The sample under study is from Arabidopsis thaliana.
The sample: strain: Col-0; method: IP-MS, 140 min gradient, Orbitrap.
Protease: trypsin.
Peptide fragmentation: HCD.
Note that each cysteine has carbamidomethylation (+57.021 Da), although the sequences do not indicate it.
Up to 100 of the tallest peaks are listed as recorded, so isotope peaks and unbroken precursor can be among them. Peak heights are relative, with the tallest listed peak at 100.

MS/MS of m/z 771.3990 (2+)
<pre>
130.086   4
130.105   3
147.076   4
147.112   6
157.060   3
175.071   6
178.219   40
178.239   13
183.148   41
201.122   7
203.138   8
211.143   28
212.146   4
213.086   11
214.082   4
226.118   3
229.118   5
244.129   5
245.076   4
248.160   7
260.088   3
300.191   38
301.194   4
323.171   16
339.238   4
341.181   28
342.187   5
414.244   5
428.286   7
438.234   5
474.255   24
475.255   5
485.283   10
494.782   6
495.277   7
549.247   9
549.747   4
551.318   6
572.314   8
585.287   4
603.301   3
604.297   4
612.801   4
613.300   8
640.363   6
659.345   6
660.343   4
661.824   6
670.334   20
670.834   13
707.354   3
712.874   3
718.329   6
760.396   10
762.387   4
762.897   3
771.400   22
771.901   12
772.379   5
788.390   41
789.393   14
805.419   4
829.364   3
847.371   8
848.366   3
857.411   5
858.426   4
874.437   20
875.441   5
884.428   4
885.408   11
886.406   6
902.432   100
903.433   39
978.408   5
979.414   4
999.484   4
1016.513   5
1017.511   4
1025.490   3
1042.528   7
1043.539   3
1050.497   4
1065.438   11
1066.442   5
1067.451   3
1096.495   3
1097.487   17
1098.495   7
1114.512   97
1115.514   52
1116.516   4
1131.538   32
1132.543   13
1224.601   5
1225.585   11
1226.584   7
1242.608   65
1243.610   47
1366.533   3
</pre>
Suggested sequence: RSAVASSENPDKPIA
How sure: very high, 99%
Mods: none | Calculated monoisotopic mass: 1540.7845 Da | Error: -0.7 ppm | Matched intensity: 74% | Bonds covered: 10 of 14 | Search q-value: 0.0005 | Peptide ends: one end was not made by the enzyme | Order not shown by the fragments: R1-V4, I14-A15
Matched peaks: 147.076 -> internal-SS-CO, 157.060 -> internal-SS-H2O, 175.071 -> internal-SS, 183.148 -> internal-PI-CO, 203.138 -> y2, 211.143 -> internal-PI, 212.146 -> internal-PI 13C, 213.086 -> internal-PD, 244.129 -> internal-DK, 300.191 -> y3, 301.194 -> y3 13C, 339.238 -> internal-KPI, 341.181 -> internal-PDK, 342.187 -> internal-PDK 13C, 414.244 -> b4, 428.286 -> y4, 438.234 -> internal-PDKP, 485.283 -> b5, 549.247 -> b11-NH3++, 549.747 -> b11-NH3++ 13C, 551.318 -> internal-PDKPI, 572.314 -> b6, 612.801 -> b12-H2O++, 640.363 -> y6, 659.345 -> b7, 660.343 -> b7 13C, 661.824 -> b13-NH3++, 670.334 -> b13++, 670.834 -> b13++ 13C, 760.396 -> a8, 762.387 -> parent-H2O++, 771.400 -> parent++, 771.901 -> parent++ 13C, 788.390 -> b8, 789.393 -> b8 13C, 874.437 -> a9, 875.441 -> a9 13C, 884.428 -> b9-H2O, 885.408 -> b9-NH3, 886.406 -> b9-NH3 13C, 902.432 -> b9, 903.433 -> b9 13C, 999.484 -> b10, 1096.495 -> b11-H2O, 1097.487 -> b11-NH3, 1098.495 -> b11-NH3 13C, 1114.512 -> b11, 1115.514 -> b11 13C, 1116.516 -> b11 13C2, 1224.601 -> b12-H2O, 1225.585 -> b12-NH3, 1226.584 -> b12-NH3 13C, 1242.608 -> b12, 1243.610 -> b12 13C